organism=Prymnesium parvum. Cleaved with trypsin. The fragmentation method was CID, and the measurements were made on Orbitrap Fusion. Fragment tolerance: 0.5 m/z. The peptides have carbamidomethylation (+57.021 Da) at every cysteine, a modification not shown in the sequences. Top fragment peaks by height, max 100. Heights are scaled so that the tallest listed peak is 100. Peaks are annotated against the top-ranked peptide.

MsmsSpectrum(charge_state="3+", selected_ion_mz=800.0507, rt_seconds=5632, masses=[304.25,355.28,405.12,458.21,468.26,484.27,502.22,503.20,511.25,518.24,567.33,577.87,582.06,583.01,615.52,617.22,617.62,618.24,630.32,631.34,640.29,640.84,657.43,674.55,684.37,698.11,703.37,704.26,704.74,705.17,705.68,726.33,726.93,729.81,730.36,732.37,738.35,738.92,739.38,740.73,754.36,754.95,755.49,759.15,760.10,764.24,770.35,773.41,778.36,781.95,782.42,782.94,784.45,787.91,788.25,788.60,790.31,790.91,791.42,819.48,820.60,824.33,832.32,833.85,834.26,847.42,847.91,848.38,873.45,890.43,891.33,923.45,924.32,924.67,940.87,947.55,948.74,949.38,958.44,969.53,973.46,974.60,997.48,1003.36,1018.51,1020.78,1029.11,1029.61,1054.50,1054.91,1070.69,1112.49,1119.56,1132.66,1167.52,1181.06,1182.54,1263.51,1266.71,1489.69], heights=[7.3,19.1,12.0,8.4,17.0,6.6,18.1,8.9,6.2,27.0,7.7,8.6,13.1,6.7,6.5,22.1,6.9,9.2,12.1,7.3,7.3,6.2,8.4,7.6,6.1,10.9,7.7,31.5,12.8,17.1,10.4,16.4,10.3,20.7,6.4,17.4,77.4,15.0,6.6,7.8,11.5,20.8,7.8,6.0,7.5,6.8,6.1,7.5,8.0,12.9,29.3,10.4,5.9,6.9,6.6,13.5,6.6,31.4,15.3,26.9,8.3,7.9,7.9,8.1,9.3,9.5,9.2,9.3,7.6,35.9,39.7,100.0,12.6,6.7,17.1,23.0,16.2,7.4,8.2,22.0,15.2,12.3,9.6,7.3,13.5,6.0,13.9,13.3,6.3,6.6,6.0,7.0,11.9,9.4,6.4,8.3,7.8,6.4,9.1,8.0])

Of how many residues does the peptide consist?
21 residues.

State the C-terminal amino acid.
Arginine [R].

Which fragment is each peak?
304.25 → y(2) +ER
405.12 → y(3) +T
518.24 → y(4) +L
617.22 → y(5) +V
732.37 → y(6) +D
819.48 → y(7) +S
947.55 → y(8) +Q
1018.51 → y(9) +A
1132.66 → y(10) +N
640.29 → y(11) 2+ +F
738.35 → y(13) 2+ +PV
787.91 → y(14) 2+ +V
824.33 → b(7)
923.45 → b(8) +V
1119.56 → b(10) +PV
1266.71 → b(11) +F
726.33 → b(13) 2+ +NA
790.31 → b(14) 2+ +Q
834.26 → b(15) 2+ +S
891.33 → b(16) 2+ +D
940.87 → b(17) 2+ +V
997.48 → b(18) 2+ +L
1112.49 → b(20) 2+ +TE
820.60 → y(7) isotope
924.32 → b(8) isotope
948.74 → y(8) isotope

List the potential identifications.
VEDHDDLVPVFNAQSDVLTER
Estimated confidence: 99%